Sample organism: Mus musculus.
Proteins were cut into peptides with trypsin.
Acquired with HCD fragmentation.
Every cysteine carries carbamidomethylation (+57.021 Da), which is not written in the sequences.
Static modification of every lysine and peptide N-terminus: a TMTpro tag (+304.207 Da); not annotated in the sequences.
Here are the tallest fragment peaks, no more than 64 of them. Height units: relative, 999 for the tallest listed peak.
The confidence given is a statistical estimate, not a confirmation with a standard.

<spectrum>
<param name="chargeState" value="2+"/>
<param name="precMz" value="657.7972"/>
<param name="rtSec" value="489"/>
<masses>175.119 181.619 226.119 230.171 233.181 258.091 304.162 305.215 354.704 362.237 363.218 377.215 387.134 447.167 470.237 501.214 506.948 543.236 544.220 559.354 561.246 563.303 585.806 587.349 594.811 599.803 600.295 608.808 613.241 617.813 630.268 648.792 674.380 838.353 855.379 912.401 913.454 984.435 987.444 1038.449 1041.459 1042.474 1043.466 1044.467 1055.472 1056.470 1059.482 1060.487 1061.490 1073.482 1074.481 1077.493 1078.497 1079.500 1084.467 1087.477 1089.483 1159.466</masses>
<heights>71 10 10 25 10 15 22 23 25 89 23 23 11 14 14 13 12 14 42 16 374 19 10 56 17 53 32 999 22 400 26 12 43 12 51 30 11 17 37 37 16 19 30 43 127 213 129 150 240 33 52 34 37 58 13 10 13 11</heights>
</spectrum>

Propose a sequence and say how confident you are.
- GPQS(ph)PCER (0.99)

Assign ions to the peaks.
* 175.119 = y1
* 304.162 = y2
* 561.246 = y4
* 362.237 = b1
* 587.349 = b3
* 447.167 = y3-NH3
* 543.236 = y4-H2O
* 544.220 = y4-NH3
* 630.268 = y5-H3PO4
* 855.379 = y7-H3PO4
* 913.454 = b6-H3PO4
* 559.354 = a3
* 608.808 = precursor-H3PO4²⁺
* 648.792 = precursor-H2O²⁺
* 226.119 = internal-PQ
* 258.091 = internal-PC
* 387.134 = internal-PCE
* 305.215 = tag ion

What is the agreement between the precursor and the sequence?
Theoretical m/z 657.7953; mass error +2.9 ppm.

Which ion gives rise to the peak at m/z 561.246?
The m/z 561.246 peak is y4, meaning the last 4 residues (PCER), charge 1+.